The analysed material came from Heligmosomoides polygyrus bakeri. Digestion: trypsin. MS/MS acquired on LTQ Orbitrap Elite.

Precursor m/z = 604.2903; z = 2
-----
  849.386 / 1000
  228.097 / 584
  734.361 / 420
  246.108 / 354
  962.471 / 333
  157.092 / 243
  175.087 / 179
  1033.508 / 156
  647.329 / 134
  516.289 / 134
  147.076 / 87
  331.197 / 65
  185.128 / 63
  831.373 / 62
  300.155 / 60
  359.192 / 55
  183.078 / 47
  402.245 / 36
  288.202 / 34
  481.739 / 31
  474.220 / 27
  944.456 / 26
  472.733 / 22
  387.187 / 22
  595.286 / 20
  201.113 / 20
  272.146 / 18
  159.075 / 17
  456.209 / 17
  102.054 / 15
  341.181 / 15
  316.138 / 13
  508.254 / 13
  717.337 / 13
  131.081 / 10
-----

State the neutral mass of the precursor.
First m/z − 1.00728, then × 2: 1206.566 Da.

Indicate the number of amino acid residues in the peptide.
Its length is 11 residues.

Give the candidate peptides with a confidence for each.
SSALDSMNNIR (99%)

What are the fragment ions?
849.386 y7
228.097 b3-H2O
734.361 y6
246.108 b3
962.471 y8
1033.508 y9
647.329 y5
516.289 y4
147.076 a2
331.197 a4
185.128 int(AL)
831.373 y7-H2O
300.155 int(ALD)
359.192 b4
402.245 y3
288.202 y2
481.739 y8 2+
474.220 b5
944.456 y8-H2O
472.733 y8-H2O 2+
387.187 int(SALD)
595.286 precursor-H2O 2+
159.075 int(SA)
456.209 b5-H2O
341.181 b4-H2O
508.254 y9-H2O 2+
717.337 y6-NH3
131.081 int(SA-CO)

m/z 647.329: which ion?
The ion at m/z 647.329 is y5, corresponding to the last 5 residues (MNNIR), charge 1+.

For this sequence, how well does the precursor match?
The calculated m/z comes out at 604.2904, for an error of -0.2 ppm.

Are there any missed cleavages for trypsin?
No, none.

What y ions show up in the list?
y2, y3, y4, y5, y6, y7, y8 and y9.